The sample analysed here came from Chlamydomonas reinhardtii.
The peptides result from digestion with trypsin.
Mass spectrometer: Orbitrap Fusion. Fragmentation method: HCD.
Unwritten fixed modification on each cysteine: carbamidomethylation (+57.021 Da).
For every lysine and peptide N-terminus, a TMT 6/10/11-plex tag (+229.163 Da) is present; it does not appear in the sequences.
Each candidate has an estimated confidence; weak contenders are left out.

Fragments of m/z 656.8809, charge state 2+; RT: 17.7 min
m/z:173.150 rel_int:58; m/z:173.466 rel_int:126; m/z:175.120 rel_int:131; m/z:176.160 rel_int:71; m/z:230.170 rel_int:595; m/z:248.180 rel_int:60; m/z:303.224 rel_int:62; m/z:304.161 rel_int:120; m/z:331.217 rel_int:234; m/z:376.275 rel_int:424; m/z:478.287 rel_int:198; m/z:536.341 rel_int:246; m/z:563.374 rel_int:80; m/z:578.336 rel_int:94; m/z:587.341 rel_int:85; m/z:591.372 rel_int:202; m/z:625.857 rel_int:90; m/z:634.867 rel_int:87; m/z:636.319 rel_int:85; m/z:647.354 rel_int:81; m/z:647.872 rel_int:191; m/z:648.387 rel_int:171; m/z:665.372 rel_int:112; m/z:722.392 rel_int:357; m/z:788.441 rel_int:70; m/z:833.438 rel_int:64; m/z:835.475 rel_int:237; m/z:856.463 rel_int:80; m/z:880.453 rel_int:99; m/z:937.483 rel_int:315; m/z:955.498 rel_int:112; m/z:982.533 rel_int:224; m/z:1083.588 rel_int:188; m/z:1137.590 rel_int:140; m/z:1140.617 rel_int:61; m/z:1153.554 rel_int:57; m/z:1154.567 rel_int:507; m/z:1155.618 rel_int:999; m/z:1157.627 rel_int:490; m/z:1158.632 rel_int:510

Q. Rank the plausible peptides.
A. {"TFLGSSDK": "99%"}

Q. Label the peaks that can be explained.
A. y1 (376.275) | y3 (578.336) | y4 (665.372) | y5 (722.392) | y6 (835.475) | y7 (982.533) | b1 (331.217) | b2 (478.287) | b3 (591.372) | b4 (648.387) | b7 (937.483) | y4-H2O (647.354) | a1 (303.224) | a3 (563.374) | p-H2O^2 (647.872) | tag ion (230.170)

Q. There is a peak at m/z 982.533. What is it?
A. mz=982.533; ion=y7; description=the last 7 residues (FLGSSDK), charge 1+